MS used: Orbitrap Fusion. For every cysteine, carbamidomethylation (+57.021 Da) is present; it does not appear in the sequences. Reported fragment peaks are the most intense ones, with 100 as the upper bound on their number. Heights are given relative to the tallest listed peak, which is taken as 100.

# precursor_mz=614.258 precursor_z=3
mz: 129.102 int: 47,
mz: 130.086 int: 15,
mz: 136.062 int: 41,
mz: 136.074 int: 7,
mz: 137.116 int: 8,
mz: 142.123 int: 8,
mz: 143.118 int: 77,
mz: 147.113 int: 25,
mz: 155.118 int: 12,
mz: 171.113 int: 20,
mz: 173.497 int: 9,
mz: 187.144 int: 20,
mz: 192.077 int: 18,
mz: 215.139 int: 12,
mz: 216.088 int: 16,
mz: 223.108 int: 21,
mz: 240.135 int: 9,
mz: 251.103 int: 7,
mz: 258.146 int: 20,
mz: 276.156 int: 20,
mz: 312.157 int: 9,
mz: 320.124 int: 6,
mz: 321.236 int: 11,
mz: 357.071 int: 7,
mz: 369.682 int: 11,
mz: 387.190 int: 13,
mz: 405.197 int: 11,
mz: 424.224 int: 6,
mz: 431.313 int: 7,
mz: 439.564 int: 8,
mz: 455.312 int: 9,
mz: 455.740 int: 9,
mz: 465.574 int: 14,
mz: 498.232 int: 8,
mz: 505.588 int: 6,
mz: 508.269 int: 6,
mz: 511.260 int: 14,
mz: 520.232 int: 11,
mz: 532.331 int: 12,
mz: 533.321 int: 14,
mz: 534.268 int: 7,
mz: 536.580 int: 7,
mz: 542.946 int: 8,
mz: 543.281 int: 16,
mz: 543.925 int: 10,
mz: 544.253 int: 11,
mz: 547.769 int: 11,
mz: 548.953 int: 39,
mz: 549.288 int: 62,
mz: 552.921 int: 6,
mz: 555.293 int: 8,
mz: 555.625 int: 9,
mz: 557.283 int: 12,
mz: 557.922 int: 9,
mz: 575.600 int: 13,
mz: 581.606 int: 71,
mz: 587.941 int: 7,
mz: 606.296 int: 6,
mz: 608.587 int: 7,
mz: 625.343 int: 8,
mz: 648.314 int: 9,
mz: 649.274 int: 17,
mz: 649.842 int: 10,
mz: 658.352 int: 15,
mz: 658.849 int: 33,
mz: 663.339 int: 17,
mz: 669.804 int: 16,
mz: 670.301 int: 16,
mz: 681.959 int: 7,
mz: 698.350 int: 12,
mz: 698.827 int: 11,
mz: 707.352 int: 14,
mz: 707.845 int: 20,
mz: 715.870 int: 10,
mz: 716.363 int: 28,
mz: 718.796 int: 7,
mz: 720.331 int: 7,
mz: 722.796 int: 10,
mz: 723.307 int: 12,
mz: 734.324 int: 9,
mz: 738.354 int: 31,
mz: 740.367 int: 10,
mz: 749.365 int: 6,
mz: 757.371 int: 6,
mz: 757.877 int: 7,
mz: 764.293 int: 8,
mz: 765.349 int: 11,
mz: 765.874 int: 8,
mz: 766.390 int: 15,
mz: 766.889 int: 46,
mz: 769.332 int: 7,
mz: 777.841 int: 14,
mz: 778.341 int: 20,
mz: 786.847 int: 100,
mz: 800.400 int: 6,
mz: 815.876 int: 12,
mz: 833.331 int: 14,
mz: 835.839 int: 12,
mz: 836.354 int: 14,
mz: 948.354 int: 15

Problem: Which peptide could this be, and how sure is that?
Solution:
  AVKRPNEDS[Phospho]DEDEEK | almost certain

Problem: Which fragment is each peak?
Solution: 147.113 [y1], 276.156 [y2], 405.197 [y3], 520.232 [y4], 649.274 [y5], 764.293 [y6], 835.839 [y13²⁺], 171.113 [b2], 455.312 [b4], 455.740 [b8²⁺], 718.796 [b12²⁺], 129.102 [y1-H2O], 130.086 [y1-NH3], 258.146 [y2-H2O], 387.190 [y3-H2O], 833.331 [y7-H3PO4], 948.354 [y8-H3PO4], 722.796 [y12-H3PO4²⁺], 786.847 [y13-H3PO4²⁺], 547.769 [b10-H3PO4²⁺], 669.804 [b12-H3PO4²⁺], 734.324 [b13-H3PO4²⁺], 143.118 [a2], 581.606 [parent-H3PO4³⁺], 608.587 [parent-NH3³⁺], 670.301 [b12-H3PO4²⁺ isotope], 723.307 [y12-H3PO4²⁺ isotope], 836.354 [y13²⁺ isotope]

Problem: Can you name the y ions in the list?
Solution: y1, y2, y3, y4, y5, y6 and y13.

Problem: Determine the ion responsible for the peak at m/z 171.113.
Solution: The ion b2 gives the peak at m/z 171.113; it corresponds to the first 2 residues (AV), charge 1+.

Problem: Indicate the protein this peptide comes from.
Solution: Cleavage stimulation factor subunit 3 (CSTF3, Q12996), residues 683 to 697.